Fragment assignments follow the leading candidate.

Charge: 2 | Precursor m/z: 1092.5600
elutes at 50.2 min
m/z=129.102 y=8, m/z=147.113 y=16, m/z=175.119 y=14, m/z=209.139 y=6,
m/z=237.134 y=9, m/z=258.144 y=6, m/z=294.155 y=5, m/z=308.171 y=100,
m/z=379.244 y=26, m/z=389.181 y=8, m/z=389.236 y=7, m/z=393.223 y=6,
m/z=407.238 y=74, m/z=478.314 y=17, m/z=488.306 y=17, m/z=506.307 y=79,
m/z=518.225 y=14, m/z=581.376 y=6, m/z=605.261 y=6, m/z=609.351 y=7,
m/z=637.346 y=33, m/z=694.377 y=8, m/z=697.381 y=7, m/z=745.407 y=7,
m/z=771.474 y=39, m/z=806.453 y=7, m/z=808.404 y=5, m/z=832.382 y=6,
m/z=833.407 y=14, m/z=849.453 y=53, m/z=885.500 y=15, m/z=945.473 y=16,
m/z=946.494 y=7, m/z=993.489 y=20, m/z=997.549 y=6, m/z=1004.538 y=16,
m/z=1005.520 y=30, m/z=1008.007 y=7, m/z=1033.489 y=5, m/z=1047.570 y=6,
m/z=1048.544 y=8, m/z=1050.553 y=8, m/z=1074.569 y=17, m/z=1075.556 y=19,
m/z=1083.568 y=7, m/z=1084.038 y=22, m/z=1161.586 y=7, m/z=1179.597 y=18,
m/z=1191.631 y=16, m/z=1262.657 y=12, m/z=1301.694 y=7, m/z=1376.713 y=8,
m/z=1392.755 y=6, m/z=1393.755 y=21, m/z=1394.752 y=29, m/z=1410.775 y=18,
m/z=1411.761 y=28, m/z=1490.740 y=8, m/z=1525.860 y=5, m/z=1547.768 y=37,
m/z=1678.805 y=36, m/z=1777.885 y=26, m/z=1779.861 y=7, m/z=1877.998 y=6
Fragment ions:
y1 +K: 147.113
y3 +IE: 389.236
y4 +V: 488.306
y6 +QQ(deam): 745.407
y8 +PY: 1005.520
y10 +VS: 1191.631
y11 +A: 1262.657
y12 +N: 1376.713
y13 +N: 1490.740
y14 +G: 1547.768
y15 +M: 1678.805
y16 +V: 1777.885
b3 +LGH: 308.171
b4 +V: 407.238
b5 +V: 506.307
b6 +M: 637.346
b7 +G: 694.377
b8 +N: 808.404
b10 +NA: 993.489
b12 +VS: 1179.597
y1-H2O: 129.102
y2-H2O: 258.144
b12-H2O: 1161.586
a4: 379.244
a5: 478.314
a6: 609.351
precursor-NH3^2+: 1084.038
int(HV-CO): 209.139
int(HV): 237.134
int(GHV): 294.155
int(PYQ): 389.181
int(GHVV): 393.223
int(PYQQ(deam)): 518.225
Peptide call: LGHVVMGNNAVSPYQQ(deam)VIEK
Estimated confidence: uncertain
Alternatives: LGHVVMGNNAVSPYQ(deam)QVIEK - outside chance
Too few site-determining ions to place the modification firmly.
Organism: Homo sapiens
Measured neutral mass: 2183.105 Da

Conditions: The material is from Homo sapiens. Recorded for this sample: run type: fraction series; strain: HEK293; material: cells; dose: 1 mg peptide; fraction: 04. Proteolysis was carried out with trypsin. Note that fragmentation was by HCD.